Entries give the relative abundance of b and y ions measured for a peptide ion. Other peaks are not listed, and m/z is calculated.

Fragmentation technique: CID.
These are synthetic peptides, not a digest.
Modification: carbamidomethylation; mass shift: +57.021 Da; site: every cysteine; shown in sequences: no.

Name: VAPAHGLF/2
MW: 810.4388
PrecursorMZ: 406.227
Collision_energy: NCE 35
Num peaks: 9
166.086 7 y(1)
171.113 21 b(2)
321.174 100 y(6)^2
323.687 3 b(7)^2
356.692 2 y(7)^2
476.262 3 b(5)
641.341 64 y(6)
646.367 10 b(7)
712.378 2 y(7)

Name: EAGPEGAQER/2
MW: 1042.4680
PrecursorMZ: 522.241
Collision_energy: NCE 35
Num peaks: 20
175.119 24 y(1)
201.087 8 b(2)
258.108 2 b(3)
304.162 49 y(2)
345.164 1 y(6)^2
355.161 4 b(4)
393.691 35 y(7)^2
422.201 95 y(8)^2
432.220 62 y(3)
457.720 24 y(9)^2
484.204 8 b(5)
503.257 75 y(4)
541.225 9 b(6)
560.279 100 y(5)
612.262 6 b(7)
689.321 12 y(6)
740.321 5 b(8)
786.374 11 y(7)
843.396 17 y(8)
869.364 12 b(9)

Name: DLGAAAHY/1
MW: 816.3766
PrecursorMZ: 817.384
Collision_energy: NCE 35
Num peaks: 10
319.140 43 y(2)
357.177 1 b(4)
390.177 15 y(3)
428.214 4 b(5)
461.214 9 y(4)
499.251 16 b(6)
532.251 6 y(5)
589.273 18 y(6)
636.310 100 b(7)
702.357 41 y(7)